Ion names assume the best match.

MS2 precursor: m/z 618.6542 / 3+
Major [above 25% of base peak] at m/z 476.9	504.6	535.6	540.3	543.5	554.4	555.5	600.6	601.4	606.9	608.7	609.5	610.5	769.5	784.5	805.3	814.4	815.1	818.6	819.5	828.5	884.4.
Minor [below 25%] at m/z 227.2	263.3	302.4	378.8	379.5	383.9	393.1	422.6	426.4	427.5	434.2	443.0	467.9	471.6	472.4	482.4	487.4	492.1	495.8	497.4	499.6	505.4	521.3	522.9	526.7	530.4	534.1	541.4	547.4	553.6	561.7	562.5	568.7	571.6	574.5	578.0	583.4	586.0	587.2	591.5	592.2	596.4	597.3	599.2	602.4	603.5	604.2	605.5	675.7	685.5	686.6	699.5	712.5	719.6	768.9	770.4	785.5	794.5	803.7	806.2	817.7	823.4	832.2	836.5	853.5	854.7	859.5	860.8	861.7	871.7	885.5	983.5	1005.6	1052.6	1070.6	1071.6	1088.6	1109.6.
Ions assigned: {"y4": 482.4, "y5": 583.4, "y6": 712.5, "y7": 769.5, "y8": 884.4, "y8 2+": 443.0, "y9": 983.5, "y10": 1070.6, "y10 2+": 535.6, "y15 2+": 814.4, "b2": 227.2, "b6": 685.5, "b7": 784.5, "b10 2+ or y15 3+": 543.5, "y7 13C": 770.4, "b7 13C": 785.5, "y8 13C": 885.5, "y10 13C": 1071.6}
Proposed peptides:
1. LIDKNTVSVN(deam)GETYTAK (99%)
Modifications: deamidation on N10 | Monoisotopic mass: 1852.9418 Da | Matched intensity: 26% | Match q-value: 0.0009 | Precursor neutral mass: 1852.941 Da | Residues whose order the peaks leave open: D3-T6, Y14-K17

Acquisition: Organisms in this study: Bathymodiolus thermophilus and Bathymodiolus azoricus. Recorded for this sample: material: gill tissue. Proteolysis: trypsin. Fragment m/z values are accurate only to about 0.5.